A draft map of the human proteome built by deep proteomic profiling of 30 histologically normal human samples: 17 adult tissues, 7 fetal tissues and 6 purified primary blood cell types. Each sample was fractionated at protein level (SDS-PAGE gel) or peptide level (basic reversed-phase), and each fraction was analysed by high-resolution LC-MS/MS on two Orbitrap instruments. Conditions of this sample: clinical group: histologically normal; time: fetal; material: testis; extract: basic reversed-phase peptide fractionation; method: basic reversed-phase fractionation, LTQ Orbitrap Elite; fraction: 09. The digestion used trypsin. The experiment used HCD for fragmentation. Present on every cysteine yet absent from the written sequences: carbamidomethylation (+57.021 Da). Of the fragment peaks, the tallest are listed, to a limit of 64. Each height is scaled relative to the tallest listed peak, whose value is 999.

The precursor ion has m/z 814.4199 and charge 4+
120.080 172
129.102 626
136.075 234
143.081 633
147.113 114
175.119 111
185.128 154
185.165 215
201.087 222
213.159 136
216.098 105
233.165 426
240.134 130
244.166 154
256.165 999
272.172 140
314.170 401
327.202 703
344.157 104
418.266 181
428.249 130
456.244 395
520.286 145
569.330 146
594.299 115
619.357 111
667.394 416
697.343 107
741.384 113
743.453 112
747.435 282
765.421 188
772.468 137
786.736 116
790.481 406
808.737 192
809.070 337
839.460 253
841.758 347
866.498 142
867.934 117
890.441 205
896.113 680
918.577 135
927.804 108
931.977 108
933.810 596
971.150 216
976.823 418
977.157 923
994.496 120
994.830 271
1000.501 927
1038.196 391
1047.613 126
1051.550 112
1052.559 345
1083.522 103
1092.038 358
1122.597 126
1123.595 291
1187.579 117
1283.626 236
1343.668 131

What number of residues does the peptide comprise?
30 residues.

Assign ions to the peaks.
147.113: y1 +K | 418.266: y4 +TGL | 790.481: y7 +PFK | 918.577: y8 +K | 1047.613: y9 +E | 667.394: y12^2 +GTK | 839.460: y16^2 | 741.384: y21^3 | 808.737: y23^3 +SD | 841.758: y24^3 +V | 1343.668: y25^2 +Y | 896.113: y25^3 | 933.810: y26^3 +L | 976.823: y27^3 +E | 1000.501: y28^3 +A | 1038.196: y29^3 +L | 143.081: b1 +[Carbamyl]-V | 256.165: b2 +L | 327.202: b3 +A | 456.244: b4 +E | 569.330: b5 +L | 129.102: y1-18 | 772.468: y7-18 | 931.977: y18-17^2 | 428.249: a4 | 185.128: internal-LA | 201.087: internal-AE | 314.170: internal-LAE | 120.080: immonium F | 136.075: immonium Y | 809.070: y23^3+i | 977.157: y27^3+i

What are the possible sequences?
[Carbamyl]-VLAELYVSDREGSDATGDGTKEKPFKTGLK, 99%